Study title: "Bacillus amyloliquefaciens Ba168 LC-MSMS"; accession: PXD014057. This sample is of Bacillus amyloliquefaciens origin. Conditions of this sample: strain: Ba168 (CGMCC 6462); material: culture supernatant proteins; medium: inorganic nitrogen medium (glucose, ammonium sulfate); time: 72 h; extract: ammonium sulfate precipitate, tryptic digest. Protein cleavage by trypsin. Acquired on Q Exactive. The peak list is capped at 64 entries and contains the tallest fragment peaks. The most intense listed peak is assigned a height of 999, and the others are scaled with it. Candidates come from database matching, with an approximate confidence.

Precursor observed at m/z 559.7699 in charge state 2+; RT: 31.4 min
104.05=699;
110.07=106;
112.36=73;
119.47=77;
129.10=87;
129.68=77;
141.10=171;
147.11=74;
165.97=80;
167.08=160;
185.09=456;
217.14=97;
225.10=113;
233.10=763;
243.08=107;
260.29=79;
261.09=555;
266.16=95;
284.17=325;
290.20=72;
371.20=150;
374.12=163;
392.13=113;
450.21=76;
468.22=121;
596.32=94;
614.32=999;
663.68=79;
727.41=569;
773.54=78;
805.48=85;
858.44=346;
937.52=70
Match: EMMLGSVSHK 99%
Mods: none
Calculated mass: 1117.5260 Da
Mass error: -0.7 ppm
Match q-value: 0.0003
Observed mass: 1117.525 Da
Residues the ladder does not order: E1-M2, G5-V7
Fragment assignments: y1 = 147.11, y2 = 284.17, y3 = 371.20, y6 = 614.32, y7 = 727.41, y8 = 858.44, b2 = 261.09, b3 = 392.13, y1-H2O = 129.10, y2-H2O = 266.16, y6-H2O = 596.32, b2-H2O = 243.08, b3-H2O = 374.12, a2 = 233.10, int SH = 225.10, immonium M = 104.05, immonium H = 110.07